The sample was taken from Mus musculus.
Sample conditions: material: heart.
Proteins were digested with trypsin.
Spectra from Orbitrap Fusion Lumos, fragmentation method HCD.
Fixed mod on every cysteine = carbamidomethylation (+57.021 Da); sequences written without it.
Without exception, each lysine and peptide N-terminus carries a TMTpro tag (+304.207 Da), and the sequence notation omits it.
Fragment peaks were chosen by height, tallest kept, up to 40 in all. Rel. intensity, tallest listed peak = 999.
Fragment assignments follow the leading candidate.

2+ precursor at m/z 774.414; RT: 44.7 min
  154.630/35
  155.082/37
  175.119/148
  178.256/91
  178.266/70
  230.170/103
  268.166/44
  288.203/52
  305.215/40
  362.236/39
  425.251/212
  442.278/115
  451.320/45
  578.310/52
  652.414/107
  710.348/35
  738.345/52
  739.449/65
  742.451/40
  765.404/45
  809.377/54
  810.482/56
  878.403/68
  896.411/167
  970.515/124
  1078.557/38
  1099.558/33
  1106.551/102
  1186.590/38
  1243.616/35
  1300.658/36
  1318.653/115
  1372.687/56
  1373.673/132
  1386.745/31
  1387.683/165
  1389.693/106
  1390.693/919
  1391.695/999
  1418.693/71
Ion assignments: 175.119 y1+ +R | 288.203 y2+ +L | 442.278 y4+ +PG | 652.414 y6+ +PL | 739.449 y7+ +S | 810.482 y8+ +A | 970.515 y9+ +C | 1099.558 y10+ +E | 1186.590 y11+ +S | 362.236 b1+ +G | 578.310 b3+ +SE | 738.345 b4+ +C | 809.377 b5+ +A | 896.411 b6+ +S | 1106.551 b8+ +PL | 425.251 y4-NH3+ | 878.403 b6-H2O+ | 710.348 a4+ | 1078.557 a8+ | 765.404 precursor-H2O++ | 268.166 internal-LPG | 305.215 cleaved tag
Top candidate: GSECASPLPGLR (confidence 0.99)
Modified residues: only the fixed ones | Molecular formula: C59[13C]7H111N17[15N]2O21S | Matched intensity: 35% | Source protein: Latent-transforming growth factor beta-binding protein 4 (Ltbp4, Q8K4G1) | Position in protein: 294-305 | Measured neutral mass: 1546.813 Da | Residues the ladder does not order: P7-L8, P9-G10